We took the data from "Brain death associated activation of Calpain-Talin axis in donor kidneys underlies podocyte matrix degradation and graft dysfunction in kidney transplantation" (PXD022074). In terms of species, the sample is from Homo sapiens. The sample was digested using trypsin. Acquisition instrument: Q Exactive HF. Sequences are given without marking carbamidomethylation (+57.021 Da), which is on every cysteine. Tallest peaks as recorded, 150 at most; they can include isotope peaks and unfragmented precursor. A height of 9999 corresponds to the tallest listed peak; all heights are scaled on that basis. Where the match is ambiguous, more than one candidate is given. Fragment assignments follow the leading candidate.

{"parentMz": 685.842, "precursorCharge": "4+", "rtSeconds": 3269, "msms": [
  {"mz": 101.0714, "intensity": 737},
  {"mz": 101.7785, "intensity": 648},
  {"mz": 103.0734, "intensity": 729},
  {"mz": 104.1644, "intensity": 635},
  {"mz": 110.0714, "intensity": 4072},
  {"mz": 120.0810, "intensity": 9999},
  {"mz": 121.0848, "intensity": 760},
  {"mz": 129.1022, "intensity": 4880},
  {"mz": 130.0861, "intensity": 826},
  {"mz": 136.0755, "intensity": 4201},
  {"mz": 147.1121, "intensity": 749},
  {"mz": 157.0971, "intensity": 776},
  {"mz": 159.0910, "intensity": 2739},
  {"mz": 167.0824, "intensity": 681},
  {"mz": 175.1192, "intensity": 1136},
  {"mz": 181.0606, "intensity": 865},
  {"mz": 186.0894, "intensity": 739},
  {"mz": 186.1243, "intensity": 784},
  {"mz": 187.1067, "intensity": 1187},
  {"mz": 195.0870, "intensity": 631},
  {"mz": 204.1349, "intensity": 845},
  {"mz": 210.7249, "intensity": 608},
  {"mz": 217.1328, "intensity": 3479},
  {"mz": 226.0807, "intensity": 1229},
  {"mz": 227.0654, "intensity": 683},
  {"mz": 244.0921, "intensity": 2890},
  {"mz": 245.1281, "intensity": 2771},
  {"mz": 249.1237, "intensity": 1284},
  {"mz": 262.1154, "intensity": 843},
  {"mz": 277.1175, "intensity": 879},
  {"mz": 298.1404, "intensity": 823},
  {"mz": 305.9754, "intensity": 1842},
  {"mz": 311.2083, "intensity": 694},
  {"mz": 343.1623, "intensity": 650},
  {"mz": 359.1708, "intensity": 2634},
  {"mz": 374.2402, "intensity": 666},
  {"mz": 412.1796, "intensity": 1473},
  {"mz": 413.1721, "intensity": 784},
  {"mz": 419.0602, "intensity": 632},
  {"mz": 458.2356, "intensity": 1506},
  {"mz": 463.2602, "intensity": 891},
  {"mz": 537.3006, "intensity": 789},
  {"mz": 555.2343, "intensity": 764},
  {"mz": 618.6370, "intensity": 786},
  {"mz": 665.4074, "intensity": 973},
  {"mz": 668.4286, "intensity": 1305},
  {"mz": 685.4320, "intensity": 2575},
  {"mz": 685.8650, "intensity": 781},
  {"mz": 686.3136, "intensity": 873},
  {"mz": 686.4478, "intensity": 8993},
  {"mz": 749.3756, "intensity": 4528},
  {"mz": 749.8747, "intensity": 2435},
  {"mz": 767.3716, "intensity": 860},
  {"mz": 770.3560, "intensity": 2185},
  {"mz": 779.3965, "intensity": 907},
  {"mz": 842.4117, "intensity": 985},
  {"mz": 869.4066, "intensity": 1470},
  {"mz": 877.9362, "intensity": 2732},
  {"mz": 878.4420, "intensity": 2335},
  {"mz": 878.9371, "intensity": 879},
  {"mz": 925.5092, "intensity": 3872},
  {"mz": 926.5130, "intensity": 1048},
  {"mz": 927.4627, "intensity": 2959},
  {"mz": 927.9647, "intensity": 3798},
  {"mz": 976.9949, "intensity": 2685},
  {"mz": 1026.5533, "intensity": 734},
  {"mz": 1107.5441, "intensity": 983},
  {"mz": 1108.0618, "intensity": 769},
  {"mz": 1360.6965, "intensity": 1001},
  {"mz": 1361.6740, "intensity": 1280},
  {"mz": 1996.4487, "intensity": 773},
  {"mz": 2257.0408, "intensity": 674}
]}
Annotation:
147.1121	y1+
374.2402	y3+
537.3006	y4+
665.4074	y5+
925.5092	y7+
463.2602	y7++
1026.5533	y8+
1360.6965	y11+
749.3756	y12++
842.4117	y13++
877.9362	y14++
927.4627	y15++
618.6370	y15+++
976.9949	y16++
1107.5441	y18++
244.0921	b2+
343.1623	b3+
129.1022	y1-H2O+
130.0861	y1-NH3+
226.0807	b2-H2O+
227.0654	b2-NH3+
412.1796	b4-H2O+
413.1721	b4-NH3+
770.3560	b7-H2O+
869.4066	b8-H2O+
767.3716	b14-H2O++
101.0714	a1+
187.1067	internal VS
195.0870	internal HG
217.1328	internal PF-CO
245.1281	internal PF
262.1154	internal FN
359.1708	internal PFN
458.2356	internal PFNV
110.0714	H immonium
120.0810	F immonium
136.0755	Y immonium
159.0910	W immonium
121.0848	F immonium M+1
749.8747	y12++ M+1
878.4420	y14++ M+1
878.9371	y14++ M+2
926.5130	y7+ M+1
927.9647	y15++ M+1
Putative peptide: QDVSPFNVVAWHGNYTPYKYNLK, 0.99
Modifications: none; Elemental formula: C129H182N32O35; Monoisotopic mass: 2739.3445 Da; Matched intensity: 72%; Bond coverage: 15 of 22; Source protein: Homogentisate 1,2-dioxygenase (HGD, Q93099); Position in protein: 258-280; Species: Homo sapiens; Stretches of unproven order: Q1-D2, S4-P5, F6-N7, G13-Y15, P17-Y18, N21-L22